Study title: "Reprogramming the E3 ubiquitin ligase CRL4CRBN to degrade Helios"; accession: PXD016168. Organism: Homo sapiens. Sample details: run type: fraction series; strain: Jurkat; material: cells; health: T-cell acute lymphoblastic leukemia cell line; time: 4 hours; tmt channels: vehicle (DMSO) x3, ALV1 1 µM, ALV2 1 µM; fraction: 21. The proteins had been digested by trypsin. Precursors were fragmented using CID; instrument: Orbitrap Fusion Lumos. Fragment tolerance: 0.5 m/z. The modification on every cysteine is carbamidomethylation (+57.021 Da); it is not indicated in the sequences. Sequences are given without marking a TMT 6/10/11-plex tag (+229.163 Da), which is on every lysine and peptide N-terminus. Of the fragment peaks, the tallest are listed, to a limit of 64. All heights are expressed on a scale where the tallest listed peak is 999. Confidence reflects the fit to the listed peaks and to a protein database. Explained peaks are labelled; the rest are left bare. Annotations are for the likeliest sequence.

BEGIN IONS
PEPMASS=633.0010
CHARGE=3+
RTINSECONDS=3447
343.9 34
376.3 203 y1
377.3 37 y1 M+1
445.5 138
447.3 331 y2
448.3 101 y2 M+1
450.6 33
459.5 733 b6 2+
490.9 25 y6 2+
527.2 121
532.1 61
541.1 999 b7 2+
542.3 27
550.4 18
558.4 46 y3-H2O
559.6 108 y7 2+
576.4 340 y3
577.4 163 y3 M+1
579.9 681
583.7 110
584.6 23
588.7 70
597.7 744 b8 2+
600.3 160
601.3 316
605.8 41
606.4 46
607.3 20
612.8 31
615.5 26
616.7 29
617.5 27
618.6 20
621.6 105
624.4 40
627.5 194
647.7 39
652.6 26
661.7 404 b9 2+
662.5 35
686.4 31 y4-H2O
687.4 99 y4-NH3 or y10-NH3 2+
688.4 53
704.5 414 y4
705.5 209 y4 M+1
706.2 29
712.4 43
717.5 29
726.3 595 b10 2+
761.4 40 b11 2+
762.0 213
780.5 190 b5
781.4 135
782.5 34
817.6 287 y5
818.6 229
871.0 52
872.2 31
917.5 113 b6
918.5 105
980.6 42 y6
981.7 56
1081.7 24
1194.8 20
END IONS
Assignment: NYSADHYLQEAK, very strong, 99%
Modified residues: only the fixed ones; Formula: C79[13C]8H131N19[15N]2O26; Calculated mass: 1895.9783 Da; Precursor error: +1.5 ppm; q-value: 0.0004; Species: Homo sapiens; Neutral mass: 1895.981 Da